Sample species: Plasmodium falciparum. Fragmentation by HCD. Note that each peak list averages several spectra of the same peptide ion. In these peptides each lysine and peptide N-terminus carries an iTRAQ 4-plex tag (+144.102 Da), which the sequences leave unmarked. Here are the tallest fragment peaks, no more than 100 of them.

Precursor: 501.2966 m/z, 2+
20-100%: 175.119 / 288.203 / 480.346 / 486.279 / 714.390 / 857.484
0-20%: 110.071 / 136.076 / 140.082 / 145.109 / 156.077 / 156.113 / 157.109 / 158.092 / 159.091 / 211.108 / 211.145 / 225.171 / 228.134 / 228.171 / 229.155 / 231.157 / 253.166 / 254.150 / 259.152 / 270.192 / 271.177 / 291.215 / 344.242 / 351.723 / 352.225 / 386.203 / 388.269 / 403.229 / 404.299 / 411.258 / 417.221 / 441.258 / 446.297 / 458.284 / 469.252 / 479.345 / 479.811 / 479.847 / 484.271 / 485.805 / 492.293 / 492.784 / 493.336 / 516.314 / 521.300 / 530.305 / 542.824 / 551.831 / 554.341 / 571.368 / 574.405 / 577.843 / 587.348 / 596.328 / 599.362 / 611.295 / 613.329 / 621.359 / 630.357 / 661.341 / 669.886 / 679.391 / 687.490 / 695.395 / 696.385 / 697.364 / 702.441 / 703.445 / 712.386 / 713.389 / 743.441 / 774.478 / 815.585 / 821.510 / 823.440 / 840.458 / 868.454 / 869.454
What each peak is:
- y1, 175.119
- y2, 288.203
- y3, 403.229
- y4, 516.314
- y5, 630.357
- y6, 743.441
- b1, 259.152
- b3, 486.279
- b4, 599.362
- b5, 714.390
- y1-H2O, 157.109
- y1-NH3, 158.092
- y2-H2O, 270.192
- y2-NH3, 271.177
- y3-NH3, 386.203
- y5-NH3, 613.329
- b3-NH3, 469.252
- b5-H2O, 696.385
- b5-NH3, 697.364
- a1, 231.157
- a2, 344.242
- a3, 458.284
- a4, 571.368
- precursor-H2O++, 492.293
- precursor-NH3++, 492.784
- internal-LN, 228.134
- tag ion, 145.109
Best match: NLNIDLR, probability 99%
Modified residues: only the fixed ones
Elemental formula: C40[13C]3H76N13[15N]O13
Intensity explained: 63%
Residues the ladder does not order: none